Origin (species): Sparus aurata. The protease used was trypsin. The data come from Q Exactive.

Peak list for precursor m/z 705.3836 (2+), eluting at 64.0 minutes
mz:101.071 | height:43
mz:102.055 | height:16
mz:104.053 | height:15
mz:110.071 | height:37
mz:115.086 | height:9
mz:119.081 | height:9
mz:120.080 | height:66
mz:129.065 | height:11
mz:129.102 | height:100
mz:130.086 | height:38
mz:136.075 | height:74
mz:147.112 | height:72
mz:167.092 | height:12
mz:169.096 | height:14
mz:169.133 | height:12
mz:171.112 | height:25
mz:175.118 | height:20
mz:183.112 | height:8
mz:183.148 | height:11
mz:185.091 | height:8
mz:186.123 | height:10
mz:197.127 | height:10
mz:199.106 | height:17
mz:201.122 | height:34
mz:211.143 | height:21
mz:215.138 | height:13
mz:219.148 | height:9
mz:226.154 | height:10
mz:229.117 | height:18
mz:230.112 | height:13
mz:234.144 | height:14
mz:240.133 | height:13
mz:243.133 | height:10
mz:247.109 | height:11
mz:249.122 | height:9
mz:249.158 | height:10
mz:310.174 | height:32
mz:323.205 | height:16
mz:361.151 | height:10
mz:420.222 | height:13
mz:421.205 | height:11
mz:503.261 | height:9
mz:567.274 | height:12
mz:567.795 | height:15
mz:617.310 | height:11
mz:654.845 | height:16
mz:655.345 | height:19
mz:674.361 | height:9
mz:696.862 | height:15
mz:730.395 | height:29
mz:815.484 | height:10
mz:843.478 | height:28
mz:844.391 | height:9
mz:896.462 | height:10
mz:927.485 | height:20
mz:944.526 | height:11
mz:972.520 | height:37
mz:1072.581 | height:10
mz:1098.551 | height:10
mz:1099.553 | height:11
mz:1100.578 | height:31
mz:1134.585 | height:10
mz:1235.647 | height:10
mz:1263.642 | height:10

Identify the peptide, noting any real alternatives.
ARQNFLLEQYK
Posterior probability: 0.99

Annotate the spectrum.
101.071 = Q immonium, 102.055 = E immonium, 120.080 = F immonium, 129.102 = y1-H2O, 130.086 = y1-NH3, 136.075 = Y immonium, 147.112 = y1, 310.174 = y2, 420.222 = y3-H2O, 421.205 = y3-NH3, 503.261 = internal QNFL, 567.274 = y4, 617.310 = b5, 696.862 = parent-NH3 2+, 730.395 = b6, 815.484 = a7, 843.478 = b7, 944.526 = a8, 972.520 = b8, 1072.581 = a9, 1100.578 = b9, 1235.647 = a10, 1263.642 = b10

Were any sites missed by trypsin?
The chain stayed uncut after R2, which makes 1.

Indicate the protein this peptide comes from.
Cysteine--tRNA ligase, cytoplasmic (CARS1, A0A671X7Q2), residues 193 to 203.

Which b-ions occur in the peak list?
b5, b6, b7, b8, b9 and b10.